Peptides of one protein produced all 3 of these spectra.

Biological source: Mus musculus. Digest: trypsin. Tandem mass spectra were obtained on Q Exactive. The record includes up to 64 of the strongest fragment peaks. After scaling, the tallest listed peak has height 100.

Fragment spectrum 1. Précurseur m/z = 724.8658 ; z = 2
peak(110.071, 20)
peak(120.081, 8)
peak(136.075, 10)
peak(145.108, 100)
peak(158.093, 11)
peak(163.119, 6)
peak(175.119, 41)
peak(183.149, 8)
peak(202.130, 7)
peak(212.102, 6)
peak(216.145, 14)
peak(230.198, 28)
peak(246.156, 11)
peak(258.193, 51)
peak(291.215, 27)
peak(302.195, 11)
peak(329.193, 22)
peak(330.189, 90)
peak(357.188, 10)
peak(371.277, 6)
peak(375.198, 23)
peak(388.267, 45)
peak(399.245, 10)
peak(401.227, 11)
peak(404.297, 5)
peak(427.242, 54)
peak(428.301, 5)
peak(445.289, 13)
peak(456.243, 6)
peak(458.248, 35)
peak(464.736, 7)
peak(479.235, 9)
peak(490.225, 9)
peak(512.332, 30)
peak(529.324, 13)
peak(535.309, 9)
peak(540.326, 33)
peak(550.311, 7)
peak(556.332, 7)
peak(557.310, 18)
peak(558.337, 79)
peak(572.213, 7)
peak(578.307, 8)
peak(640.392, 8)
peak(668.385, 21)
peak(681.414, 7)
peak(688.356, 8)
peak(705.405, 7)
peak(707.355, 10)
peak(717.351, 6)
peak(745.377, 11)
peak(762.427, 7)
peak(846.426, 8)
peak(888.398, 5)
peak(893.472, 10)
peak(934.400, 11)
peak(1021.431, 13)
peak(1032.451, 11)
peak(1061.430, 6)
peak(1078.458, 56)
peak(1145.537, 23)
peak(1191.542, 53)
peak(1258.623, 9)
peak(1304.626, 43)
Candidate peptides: {"[iTRAQ4plex]-IIGSGC[Carbamidomethyl]NLDT[Formyl]AR": 0.90}
Annotated peaks: 175.12: y1, 246.16: y2, 375.20: y3, 490.23: y4, 717.35: y6, 934.40: y8, 1021.43: y9, 1078.46: y10, 1191.54: y11, 258.19: b1, 371.28: b2, 428.30: b3, 846.43: b7, 158.09: y1-NH3, 357.19: y3-H2O, 1061.43: y10-NH3, 230.20: a1, 145.11: cleaved tag

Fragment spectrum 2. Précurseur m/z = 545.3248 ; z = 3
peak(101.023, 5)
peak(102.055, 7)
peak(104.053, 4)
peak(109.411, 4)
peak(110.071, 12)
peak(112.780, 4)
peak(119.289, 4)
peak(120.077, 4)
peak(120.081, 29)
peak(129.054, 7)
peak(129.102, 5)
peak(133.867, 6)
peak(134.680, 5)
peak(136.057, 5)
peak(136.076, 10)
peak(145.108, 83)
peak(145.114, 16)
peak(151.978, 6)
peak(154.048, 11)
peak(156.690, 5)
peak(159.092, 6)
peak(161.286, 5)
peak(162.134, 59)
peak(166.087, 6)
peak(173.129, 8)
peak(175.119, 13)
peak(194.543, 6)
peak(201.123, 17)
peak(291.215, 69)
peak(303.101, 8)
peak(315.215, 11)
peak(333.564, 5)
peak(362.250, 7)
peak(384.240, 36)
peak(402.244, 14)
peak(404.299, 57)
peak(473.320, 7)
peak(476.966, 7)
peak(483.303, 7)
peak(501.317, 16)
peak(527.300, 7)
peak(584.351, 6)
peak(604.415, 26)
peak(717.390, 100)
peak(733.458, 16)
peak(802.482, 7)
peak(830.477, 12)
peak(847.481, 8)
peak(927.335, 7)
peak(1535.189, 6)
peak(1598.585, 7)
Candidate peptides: {"[iTRAQ4plex]-GLSVTDIAESILK[iTRAQ4plex]": 0.99}
Annotated peaks: 291.22: y1, 404.30: y2, 604.42: y4, 733.46: y5, 315.22: b2, 402.24: b3, 501.32: b4, 717.39: b6, 830.48: b7, 384.24: b3-H2O, 483.30: b4-H2O, 584.35: b5-H2O, 473.32: a4, 802.48: a7, 173.13: int LS-CO, 201.12: int LS, 102.06: immonium E, 145.11: cleaved tag

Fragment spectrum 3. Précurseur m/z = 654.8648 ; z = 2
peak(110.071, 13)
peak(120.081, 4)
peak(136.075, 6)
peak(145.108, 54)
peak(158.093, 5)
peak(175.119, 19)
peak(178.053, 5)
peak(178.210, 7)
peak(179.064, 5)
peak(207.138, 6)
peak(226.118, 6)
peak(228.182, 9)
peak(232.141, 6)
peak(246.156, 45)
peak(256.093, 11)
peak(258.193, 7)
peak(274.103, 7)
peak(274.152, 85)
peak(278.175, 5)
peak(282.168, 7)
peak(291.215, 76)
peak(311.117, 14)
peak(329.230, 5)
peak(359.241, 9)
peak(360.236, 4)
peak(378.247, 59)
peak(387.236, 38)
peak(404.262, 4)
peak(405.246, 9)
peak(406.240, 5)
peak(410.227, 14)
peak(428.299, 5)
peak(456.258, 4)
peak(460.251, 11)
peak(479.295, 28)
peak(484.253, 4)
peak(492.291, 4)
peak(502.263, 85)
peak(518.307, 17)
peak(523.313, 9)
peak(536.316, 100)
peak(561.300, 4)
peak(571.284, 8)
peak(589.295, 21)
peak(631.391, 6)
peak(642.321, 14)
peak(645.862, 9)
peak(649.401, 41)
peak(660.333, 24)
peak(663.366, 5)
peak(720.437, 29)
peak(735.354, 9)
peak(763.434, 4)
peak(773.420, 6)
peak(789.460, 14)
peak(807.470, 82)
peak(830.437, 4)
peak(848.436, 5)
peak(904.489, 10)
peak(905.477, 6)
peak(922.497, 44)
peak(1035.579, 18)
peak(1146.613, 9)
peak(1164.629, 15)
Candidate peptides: {"[iTRAQ4plex]-ELN[Deamidated]SAIGTSK[iTRAQ4plex]": 0.99}
Annotated peaks: 291.22: y1, 378.25: y2, 479.30: y3, 536.32: y4, 649.40: y5, 720.44: y6, 807.47: y7, 922.50: y8, 1035.58: y9, 274.15: b1, 387.24: b2, 502.26: b3, 589.30: b4, 660.33: b5, 773.42: b6, 830.44: b7, 360.24: y2-H2O, 518.31: y4-H2O, 631.39: y5-H2O, 789.46: y7-H2O, 904.49: y8-H2O, 905.48: y8-NH3, 484.25: b3-H2O, 571.28: b4-H2O, 642.32: b5-H2O, 246.16: a1, 359.24: a2, 561.30: a4, 645.86: p-H2O^2, 256.09: int N[Deamidated]SA-H2O, 274.10: int N[Deamidated]SA, 145.11: cleaved tag

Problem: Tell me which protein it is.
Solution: L-lactate dehydrogenase (Ldhal6b, Q8BVP2).

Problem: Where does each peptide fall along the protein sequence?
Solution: IIGSGCNLDTAR (208-219), ELNSAIGTSK (263-272), GLSVTDIAESILK (303-315).

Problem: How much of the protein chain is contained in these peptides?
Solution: Residue count: 35 covered of 382 total (9%).